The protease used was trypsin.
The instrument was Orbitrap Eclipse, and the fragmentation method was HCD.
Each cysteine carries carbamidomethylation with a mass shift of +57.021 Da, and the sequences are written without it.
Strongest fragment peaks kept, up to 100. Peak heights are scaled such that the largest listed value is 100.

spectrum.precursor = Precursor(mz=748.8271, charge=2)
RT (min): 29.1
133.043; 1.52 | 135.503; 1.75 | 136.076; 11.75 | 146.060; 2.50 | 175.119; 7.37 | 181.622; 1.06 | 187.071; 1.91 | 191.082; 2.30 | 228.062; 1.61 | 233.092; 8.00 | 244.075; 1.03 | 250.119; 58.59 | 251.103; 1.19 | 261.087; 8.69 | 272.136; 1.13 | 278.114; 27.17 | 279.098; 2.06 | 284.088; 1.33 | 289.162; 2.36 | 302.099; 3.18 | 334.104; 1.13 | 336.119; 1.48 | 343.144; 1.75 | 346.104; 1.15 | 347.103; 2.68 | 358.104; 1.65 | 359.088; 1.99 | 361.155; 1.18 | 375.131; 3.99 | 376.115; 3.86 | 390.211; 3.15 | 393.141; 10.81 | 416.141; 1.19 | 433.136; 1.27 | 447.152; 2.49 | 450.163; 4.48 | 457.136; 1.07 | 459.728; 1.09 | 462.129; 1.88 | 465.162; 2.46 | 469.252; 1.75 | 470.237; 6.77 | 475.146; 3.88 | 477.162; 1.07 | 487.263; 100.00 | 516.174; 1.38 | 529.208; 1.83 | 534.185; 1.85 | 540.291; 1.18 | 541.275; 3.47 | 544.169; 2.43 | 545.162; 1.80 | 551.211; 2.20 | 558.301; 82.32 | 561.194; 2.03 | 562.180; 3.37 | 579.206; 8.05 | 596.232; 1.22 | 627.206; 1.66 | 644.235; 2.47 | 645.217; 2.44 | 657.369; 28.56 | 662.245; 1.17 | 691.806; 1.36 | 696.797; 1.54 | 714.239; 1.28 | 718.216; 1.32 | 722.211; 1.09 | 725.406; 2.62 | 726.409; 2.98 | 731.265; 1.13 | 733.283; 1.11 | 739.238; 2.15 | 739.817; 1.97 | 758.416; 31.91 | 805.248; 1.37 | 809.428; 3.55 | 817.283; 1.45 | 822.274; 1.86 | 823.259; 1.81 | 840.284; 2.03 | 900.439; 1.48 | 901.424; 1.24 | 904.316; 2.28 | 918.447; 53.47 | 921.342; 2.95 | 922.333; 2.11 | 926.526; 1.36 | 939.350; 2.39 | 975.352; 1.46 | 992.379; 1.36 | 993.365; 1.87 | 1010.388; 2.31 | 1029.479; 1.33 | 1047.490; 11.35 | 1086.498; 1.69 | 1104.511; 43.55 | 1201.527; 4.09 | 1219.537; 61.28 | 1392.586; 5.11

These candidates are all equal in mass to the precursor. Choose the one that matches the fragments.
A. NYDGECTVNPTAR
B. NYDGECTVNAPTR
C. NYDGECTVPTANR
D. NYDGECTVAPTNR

Choice D, NYDGECTVAPTNR. b and y ions matched to peaks: 17 for A, 17 for B, 18 for C and 21 for D.

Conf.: 99%
Peak annotations: imm(C(cam)) = 133.043, imm(Y) = 136.076, y1 = 175.119, internal GE = 187.071, a2 = 250.119, internal YD-CO = 251.103, b2-NH3 = 261.087, y2-NH3 = 272.136, b2 = 278.114, internal YD = 279.098, internal DGE-H2O = 284.088, y2 = 289.162, internal DGE = 302.099, internal YDG = 336.119, internal CTV-H2O = 343.144, internal GEC = 347.103, internal CTV = 361.155, b3-H2O = 375.131, b3-NH3 = 376.115, y3 = 390.211, b3 = 393.141, b4-NH3 = 433.136, b4 = 450.163, y8 2+ = 459.728, internal DGEC = 462.129, internal YDGE = 465.162, y4-H2O = 469.252, y4-NH3 = 470.237, y4 = 487.263, y5-H2O = 540.291, y5-NH3 = 541.275, a5 = 551.211, y5 = 558.301, b5-H2O = 561.194, b5-NH3 = 562.180, b5 = 579.206, y6 = 657.369, y12 2+ = 691.806, b6-NH3 = 722.211, b6 = 739.238, precursor-H2O 2+ = 739.817, y7 = 758.416, b7-H2O = 822.274, b7-NH3 = 823.259, b7 = 840.284, y8-H2O = 900.439, y8-NH3 = 901.424, y8 = 918.447, b8-H2O = 921.342, b8-NH3 = 922.333, b8 = 939.350, b9-H2O = 992.379, b9-NH3 = 993.365, b9 = 1010.388, y9-H2O = 1029.479, y9 = 1047.490, y10-H2O = 1086.498, y10 = 1104.511, y11-H2O = 1201.527, y11 = 1219.537